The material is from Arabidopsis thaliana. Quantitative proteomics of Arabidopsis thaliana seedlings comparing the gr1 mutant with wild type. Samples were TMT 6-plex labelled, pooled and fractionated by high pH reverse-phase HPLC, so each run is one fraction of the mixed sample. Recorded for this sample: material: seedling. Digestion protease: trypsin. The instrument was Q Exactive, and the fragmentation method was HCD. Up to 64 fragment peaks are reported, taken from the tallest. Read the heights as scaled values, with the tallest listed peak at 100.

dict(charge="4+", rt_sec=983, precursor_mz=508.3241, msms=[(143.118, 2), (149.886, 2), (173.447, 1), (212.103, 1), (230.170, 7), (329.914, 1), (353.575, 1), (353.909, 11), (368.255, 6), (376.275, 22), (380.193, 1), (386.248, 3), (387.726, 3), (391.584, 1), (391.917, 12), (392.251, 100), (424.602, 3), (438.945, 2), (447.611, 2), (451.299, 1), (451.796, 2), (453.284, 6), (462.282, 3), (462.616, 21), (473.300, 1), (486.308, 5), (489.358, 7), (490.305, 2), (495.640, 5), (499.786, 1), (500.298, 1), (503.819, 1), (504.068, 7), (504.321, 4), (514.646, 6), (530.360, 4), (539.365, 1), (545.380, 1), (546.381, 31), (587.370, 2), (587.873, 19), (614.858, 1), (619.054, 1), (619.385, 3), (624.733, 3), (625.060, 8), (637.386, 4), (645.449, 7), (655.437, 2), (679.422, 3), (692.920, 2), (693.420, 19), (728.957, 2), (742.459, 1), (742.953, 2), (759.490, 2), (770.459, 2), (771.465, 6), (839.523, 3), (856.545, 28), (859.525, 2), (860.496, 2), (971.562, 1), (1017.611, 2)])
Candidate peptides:
- [TMT6plex]-K[TMT6plex]K[TMT6plex]DDPNVGIK[TMT6plex] | confident
PTMs: a TMT 6/10/11-plex tag on the N-terminus, a TMT 6/10/11-plex tag on K1, a TMT 6/10/11-plex tag on K2 and a TMT 6/10/11-plex tag on K10; Molecular formula: C80[13C]16H164N18[15N]4O24; Calculated mass: 2029.2707 Da; Mass error: -1.7 ppm; Explained intensity: 76%; Bonds covered: 7 of 9; Measured neutral mass: 2029.267 Da; Residues the ladder does not order: K1-D3
Peak assignments: b4(3+) 392.251; y3 546.381; y6 856.545; y1 376.275; b6(3+) 462.616; b6(2+) 693.420; b4(2+) 587.873; b3(3+) 353.909; prec-NH3(4+) 504.068; y4 645.449; y2 489.358; tag ion 230.170; b8(3+) 514.646; b8(2+) 771.465; b7(3+) 495.640; b3(2+) 530.360; prec-NH3(4+) isotope 504.321; b5(3+) 424.602; y6-NH3 839.523; y5 759.490; b7(2+) 742.953; PN internal 212.103; prec-H2O(4+) 503.819; y7 971.562; y5-NH3 742.459